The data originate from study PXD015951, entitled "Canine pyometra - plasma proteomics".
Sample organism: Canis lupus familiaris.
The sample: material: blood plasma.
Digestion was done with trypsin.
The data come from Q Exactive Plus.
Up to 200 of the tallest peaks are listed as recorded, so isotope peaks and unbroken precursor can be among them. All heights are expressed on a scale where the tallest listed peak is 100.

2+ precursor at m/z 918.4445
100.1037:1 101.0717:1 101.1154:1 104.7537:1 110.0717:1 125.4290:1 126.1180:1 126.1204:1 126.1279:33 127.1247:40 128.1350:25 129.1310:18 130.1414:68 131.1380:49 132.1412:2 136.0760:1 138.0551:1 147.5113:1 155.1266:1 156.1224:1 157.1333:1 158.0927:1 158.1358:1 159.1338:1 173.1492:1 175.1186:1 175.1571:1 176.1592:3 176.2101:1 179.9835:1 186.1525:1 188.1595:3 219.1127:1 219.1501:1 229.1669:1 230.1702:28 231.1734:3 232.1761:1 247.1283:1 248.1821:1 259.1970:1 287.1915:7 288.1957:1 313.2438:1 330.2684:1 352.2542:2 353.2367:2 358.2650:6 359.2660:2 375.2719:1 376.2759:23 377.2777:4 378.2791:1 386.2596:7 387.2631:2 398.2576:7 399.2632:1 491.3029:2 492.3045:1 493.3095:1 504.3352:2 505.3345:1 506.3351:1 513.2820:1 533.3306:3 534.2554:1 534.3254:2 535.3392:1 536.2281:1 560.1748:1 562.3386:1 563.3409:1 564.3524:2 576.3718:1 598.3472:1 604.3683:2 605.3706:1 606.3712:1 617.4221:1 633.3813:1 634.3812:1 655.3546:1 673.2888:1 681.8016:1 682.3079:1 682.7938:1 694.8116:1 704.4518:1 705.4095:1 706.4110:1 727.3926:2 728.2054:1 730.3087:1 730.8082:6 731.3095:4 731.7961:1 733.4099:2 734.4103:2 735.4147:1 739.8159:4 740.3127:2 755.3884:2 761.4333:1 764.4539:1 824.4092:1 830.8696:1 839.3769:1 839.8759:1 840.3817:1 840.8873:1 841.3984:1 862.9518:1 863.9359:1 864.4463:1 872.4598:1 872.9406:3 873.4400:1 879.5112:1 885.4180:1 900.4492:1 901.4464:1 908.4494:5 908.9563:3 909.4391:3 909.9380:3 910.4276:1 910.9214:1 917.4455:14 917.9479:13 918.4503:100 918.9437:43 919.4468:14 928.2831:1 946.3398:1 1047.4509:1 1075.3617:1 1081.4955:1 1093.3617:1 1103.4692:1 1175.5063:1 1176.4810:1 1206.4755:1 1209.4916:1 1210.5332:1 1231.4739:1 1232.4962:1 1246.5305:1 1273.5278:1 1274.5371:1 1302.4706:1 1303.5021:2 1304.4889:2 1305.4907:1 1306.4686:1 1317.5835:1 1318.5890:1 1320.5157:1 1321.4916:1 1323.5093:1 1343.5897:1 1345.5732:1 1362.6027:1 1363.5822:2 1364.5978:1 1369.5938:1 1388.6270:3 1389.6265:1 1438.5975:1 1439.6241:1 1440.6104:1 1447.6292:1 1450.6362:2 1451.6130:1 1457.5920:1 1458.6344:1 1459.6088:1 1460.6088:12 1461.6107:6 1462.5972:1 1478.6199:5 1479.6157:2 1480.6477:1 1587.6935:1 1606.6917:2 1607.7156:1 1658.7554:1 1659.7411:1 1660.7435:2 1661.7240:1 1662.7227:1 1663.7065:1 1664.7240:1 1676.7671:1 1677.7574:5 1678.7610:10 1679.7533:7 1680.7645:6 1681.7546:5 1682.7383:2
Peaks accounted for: 101.0717 [Imm-Q]; 126.1180 [tag reporter]; 126.1204 [tag reporter]; 126.1279 [tag reporter]; 127.1247 [tag reporter]; 128.1350 [tag reporter]; 129.1310 [tag reporter]; 130.1414 [tag reporter]; 131.1380 [tag reporter]; 132.1412 [tag reporter isotope]; 230.1702 [whole tag]; 231.1734 [whole tag isotope]; 232.1761 [whole tag 2nd isotope]; 259.1970 [a1]; 287.1915 [b1]; 288.1957 [b1 isotope]; 358.2650 [a2]; 359.2660 [a2 isotope]; 376.2759 [y1]; 377.2777 [y1 isotope]; 378.2791 [y1 2nd isotope]; 386.2596 [b2]; 387.2631 [b2 isotope]; 491.3029 [y2]; 492.3045 [y2 isotope]; 493.3095 [y2 2nd isotope]; 533.3306 [b3]; 562.3386 [y3]; 563.3409 [y3 isotope]; 576.3718 [a4]; 604.3683 [b4]; 605.3706 [b4 isotope]; 606.3712 [b4 2nd isotope]; 633.3813 [y4]; 634.3812 [y4 isotope]; 727.3926 [a5]; 755.3884 [b5]; 761.4333 [y5]; 909.4391 [prec-H2O^2]; 909.9380 [prec-H2O^2 isotope]; 1081.4955 [y7]; 1274.5371 [b9]; 1317.5835 [a10]; 1318.5890 [a10 isotope]; 1345.5732 [b10]; 1450.6362 [y10]; 1460.6088 [b11]; 1461.6107 [b11 isotope]
Likeliest peptide: (+229.16)-GVFAEC(+57.02)C(+57.02)QAADK(+229.16) with a sodium ion in place of a proton (+21.982 Da); the site is not settled
Probability correct: 90%
Runners-up: none found
Protein: Albumin (ALB, P49822); Species: Canis lupus; Neutral mass: 1834.874 Da